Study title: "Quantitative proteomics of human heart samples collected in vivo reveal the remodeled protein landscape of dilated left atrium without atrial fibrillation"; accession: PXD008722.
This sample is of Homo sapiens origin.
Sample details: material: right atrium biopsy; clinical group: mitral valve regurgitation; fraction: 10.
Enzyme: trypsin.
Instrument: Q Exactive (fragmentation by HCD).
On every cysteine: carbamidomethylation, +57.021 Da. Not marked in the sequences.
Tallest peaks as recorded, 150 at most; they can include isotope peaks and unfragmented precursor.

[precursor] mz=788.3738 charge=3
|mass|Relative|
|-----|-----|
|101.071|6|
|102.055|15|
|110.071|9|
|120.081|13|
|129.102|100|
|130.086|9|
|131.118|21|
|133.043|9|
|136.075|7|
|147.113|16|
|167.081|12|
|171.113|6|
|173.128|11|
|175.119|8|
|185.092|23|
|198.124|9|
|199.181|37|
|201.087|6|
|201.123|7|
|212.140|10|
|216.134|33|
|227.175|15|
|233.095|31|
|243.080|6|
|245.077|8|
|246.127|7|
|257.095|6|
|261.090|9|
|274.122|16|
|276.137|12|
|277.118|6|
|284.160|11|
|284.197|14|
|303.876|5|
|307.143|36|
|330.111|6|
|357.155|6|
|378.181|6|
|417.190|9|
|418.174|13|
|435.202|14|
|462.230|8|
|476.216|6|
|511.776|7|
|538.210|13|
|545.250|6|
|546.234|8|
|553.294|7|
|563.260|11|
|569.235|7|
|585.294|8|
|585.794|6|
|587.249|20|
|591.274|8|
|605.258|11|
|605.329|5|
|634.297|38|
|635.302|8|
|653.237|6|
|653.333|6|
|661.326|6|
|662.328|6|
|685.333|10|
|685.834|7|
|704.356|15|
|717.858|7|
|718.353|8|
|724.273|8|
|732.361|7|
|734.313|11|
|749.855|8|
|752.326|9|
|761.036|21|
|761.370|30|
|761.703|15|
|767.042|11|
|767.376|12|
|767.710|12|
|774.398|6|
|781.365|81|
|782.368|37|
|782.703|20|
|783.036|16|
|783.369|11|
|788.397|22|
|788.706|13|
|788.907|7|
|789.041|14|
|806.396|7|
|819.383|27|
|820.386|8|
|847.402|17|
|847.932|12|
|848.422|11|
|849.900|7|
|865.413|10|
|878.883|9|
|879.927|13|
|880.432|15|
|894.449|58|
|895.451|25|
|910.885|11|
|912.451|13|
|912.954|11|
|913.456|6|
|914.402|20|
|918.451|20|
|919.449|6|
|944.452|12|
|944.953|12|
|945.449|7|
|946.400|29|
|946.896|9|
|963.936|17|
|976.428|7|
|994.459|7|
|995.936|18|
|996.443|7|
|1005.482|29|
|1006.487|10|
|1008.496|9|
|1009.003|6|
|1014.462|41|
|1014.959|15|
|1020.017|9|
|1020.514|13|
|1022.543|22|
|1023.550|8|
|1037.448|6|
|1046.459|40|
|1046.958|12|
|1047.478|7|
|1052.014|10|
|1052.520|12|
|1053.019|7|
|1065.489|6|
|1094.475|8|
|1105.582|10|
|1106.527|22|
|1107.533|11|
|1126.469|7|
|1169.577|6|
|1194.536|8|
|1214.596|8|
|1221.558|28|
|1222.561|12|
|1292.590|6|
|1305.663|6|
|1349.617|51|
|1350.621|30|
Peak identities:
147.113  y1
307.143  y2
435.202  y3
563.260  y4
634.297  y5
781.365  y6
894.449  y7
1022.543  y8
511.776  y8^2+
1169.577  y9
585.294  y9^2+
685.333  y11^2+
749.855  y12^2+
806.396  y13^2+
879.927  y14^2+
944.452  y15^2+
1008.496  y16^2+
1052.014  y17^2+
261.090  b2
476.216  b4
605.258  b5
752.326  b6
865.413  b7
994.459  b8
1065.489  b9
1194.536  b10
129.102  y1-18
130.086  y1-17
417.190  y3-18
418.174  y3-17
545.250  y4-18
546.234  y4-17
1105.582  y9-64
553.294  y9-64^2+
1305.663  y11-64
653.333  y11-64^2+
717.858  y12-64^2+
774.398  y13-64^2+
847.932  y14-64^2+
912.451  y15-64^2+
1020.017  y17-64^2+
243.080  b2-18
330.111  b3-18
587.249  b5-18
734.313  b6-18
847.402  b7-18
1047.478  b9-18
102.055  a1
233.095  a2
767.042  precursor-64^3+
101.071  Q immonium
120.081  F immonium
133.043  C(cam) immonium
585.794  y9^2+ iso1
635.302  y5 iso1
685.834  y11^2+ iso1
718.353  y12-64^2+ iso1
767.376  precursor-64^3+ iso1
767.710  precursor-64^3+ iso2
782.368  y6 iso1
783.369  y6 iso2
880.432  y14^2+ iso1
895.451  y7 iso1
912.954  y15-64^2+ iso1
913.456  y15-64^2+ iso2
944.953  y15^2+ iso1
945.449  y15^2+ iso2
1009.003  y16^2+ iso1
1020.514  y17-64^2+ iso1
1023.550  y8 iso1
1052.520  y17^2+ iso1
1053.019  y17^2+ iso2
Possible peptides:
1) EMSKEFIEAEM[+15.9949]KLFAQQCK	very high
Formula: C102H163N25O33S3
Precursor mass error: -0.5 ppm
Intensity explained: 48%
Bond coverage: 17 of 18
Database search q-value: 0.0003
Taxon: Homo sapiens
Measured neutral mass: 2362.100 Da
Order not fixed by the main ion series: E1-M2
Probable co-eluting peptide: LCTVATLRETYGEM[+15.9949]ADCCAK (3+, m/z 789.01): b2 274.122, y3 378.181, y4 538.210, y5 653.237, y6 724.273